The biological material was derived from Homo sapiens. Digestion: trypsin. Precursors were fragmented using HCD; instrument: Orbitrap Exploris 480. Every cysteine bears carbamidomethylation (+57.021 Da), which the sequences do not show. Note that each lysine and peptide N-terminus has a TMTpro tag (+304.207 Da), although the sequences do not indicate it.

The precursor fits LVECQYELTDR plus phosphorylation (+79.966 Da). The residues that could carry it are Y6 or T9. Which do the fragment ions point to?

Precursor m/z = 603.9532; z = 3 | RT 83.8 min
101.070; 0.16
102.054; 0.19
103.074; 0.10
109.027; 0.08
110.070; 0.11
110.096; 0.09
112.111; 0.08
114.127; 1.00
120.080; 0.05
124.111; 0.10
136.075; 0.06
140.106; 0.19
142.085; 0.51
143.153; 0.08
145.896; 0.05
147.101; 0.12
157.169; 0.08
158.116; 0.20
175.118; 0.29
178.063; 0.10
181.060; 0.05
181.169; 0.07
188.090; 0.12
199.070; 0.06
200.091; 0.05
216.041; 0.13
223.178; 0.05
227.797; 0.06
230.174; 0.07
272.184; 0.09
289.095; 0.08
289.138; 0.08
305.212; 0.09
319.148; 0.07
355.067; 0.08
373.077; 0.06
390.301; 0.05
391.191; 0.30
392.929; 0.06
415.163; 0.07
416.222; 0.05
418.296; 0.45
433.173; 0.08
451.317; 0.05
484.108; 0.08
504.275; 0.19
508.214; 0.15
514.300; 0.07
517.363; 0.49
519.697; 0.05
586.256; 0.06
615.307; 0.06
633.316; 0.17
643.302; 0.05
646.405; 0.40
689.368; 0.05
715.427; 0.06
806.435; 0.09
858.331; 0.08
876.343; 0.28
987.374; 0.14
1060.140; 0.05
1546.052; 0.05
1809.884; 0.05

Y6 is the site: LVECQY(ph)ELTDR. The site that agrees with y_3 at 391.191, y_4 at 504.275 and y_5 at 633.316 is Y6 and not T9.

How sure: confident, 99%
Interpreted peaks:
immonium Q: 101.07
immonium E: 102.05
immonium Y: 136.08
y_1: 175.12
immonium Y(ph): 216.04
cleaved tag: 305.21
a_1: 390.30
y_3: 391.19
b_1: 418.30
y_4: 504.28
b_2: 517.36
y_5-H2O: 615.31
y_5: 633.32
b_3: 646.41
b_4: 806.44
y_6-H2O: 858.33
y_6: 876.34
y_7-NH3: 987.37